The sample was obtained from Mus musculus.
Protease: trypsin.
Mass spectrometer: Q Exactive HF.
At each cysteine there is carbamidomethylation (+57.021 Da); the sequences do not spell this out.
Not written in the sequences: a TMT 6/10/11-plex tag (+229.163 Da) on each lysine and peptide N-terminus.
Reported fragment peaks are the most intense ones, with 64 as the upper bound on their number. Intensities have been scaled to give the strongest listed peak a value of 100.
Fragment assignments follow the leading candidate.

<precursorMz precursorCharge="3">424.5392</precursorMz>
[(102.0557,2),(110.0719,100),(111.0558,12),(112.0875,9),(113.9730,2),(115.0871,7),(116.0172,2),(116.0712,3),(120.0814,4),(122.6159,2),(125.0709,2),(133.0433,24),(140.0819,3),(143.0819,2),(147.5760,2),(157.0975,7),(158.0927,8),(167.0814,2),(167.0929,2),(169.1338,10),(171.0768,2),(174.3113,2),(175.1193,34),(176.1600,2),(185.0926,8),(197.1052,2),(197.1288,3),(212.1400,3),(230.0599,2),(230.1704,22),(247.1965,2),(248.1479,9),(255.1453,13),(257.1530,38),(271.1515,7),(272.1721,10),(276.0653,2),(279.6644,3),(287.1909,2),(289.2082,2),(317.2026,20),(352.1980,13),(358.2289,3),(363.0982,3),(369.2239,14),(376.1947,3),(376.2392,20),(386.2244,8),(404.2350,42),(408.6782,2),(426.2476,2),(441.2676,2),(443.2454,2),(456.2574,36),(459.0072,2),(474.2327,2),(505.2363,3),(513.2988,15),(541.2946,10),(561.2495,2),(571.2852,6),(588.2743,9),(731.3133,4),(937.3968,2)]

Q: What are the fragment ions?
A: [(110.0719, "immonium H"), (112.0875, "immonium R-NH3"), (133.0433, "immonium C(cam)"), (157.0975, "int SP-CO"), (158.0927, "y1-NH3"), (167.0814, "int SP-H2O"), (175.1193, "y1"), (185.0926, "int SP"), (230.1704, "whole tag"), (255.1453, "y2-NH3"), (271.1515, "b3^2"), (272.1721, "y2"), (276.0653, "int CD"), (289.2082, "a1"), (317.2026, "b1"), (352.1980, "y3-NH3"), (363.0982, "int CDS"), (369.2239, "y3"), (376.2392, "a2"), (386.2244, "b2-H2O"), (404.2350, "b2"), (408.6782, "b5^2"), (456.2574, "y4"), (513.2988, "a3"), (541.2946, "b3"), (571.2852, "y5"), (731.3133, "y6"), (937.3968, "y8-H2O")]

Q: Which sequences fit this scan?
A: SSHCDSPPR (99%)

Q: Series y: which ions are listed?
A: y1, y2, y3, y4, y5 and y6.